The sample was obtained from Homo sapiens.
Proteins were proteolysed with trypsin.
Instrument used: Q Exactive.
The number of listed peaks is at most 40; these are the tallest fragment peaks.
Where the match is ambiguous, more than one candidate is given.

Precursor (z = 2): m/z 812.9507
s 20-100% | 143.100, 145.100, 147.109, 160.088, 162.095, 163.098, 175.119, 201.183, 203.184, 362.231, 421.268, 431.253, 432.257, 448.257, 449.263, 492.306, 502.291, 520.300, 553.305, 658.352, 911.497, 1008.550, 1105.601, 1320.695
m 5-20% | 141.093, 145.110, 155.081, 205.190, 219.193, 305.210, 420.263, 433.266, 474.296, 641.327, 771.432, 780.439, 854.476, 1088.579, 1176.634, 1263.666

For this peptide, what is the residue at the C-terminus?
Residue: arginine (R).

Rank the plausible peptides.
(itraq8)-GSAPPGPVPEGSIR - 99%

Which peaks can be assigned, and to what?
internal-PG at 155.081, y1 at 175.119, b1 at 362.231, a2 at 421.268, b2-H2O at 431.253, y4 at 432.257, internal-PPGPV at 448.257, b2 at 449.263, a3 at 492.306, b3-H2O at 502.291, b3 at 520.300, y11²⁺ at 553.305, y6-NH3 at 641.327, y6 at 658.352, b6 at 771.432, y8 at 854.476, y9 at 911.497, y10 at 1008.550, y11-NH3 at 1088.579, y11 at 1105.601, y12 at 1176.634, y13 at 1263.666

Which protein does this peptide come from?
Glutathione S-transferase omega-1 (GSTO1, P78417), residues 12 to 25.

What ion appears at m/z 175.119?
That peak, m/z 175.119, is y1: the last residue (R), charge 1+.

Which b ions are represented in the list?
b1, b2, b3 and b6.

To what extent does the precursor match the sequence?
-1.2 ppm, based on a calculated m/z of 812.9516.